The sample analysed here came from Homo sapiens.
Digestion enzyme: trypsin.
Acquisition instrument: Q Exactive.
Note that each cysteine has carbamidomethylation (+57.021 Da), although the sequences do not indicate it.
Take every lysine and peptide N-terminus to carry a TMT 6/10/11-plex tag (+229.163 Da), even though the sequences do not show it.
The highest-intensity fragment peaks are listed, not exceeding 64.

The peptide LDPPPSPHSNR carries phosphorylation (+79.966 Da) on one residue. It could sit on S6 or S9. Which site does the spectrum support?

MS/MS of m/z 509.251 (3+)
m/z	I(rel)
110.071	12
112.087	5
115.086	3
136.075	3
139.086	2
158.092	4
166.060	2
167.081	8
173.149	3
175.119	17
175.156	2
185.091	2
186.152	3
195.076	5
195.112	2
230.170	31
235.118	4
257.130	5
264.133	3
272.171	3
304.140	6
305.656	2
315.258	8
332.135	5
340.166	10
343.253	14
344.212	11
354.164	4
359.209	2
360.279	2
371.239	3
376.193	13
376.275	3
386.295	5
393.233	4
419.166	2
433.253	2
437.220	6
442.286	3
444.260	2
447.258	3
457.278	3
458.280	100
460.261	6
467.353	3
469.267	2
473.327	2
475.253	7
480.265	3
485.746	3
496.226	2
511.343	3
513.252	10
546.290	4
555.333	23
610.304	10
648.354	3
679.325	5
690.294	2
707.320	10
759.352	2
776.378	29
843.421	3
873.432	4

So it is S6: LDPPPS[Phospho]PHSNR. Supporting ion data: y3 at 376.193, y4 at 513.252 and y5 at 610.304. Fit: S6, not S9.

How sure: 99%
Assignments: 175.119 [y1] | 376.193 [y3] | 513.252 [y4] | 257.130 [y4 2+] | 610.304 [y5] | 305.656 [y5 2+] | 343.253 [b1] | 458.280 [b2] | 555.333 [b3] | 158.092 [y1-NH3] | 496.226 [y4-NH3] | 679.325 [y6-H3PO4] | 340.166 [y6-H3PO4 2+] | 776.378 [y7-H3PO4] | 873.432 [y8-H3PO4] | 437.220 [y8-H3PO4 2+] | 485.746 [y9-H3PO4 2+] | 315.258 [a1] | 195.112 [PP internal] | 235.118 [PH internal] | 110.071 [H immonium] | 112.087 [R-NH3 immonium] | 230.170 [cleaved tag]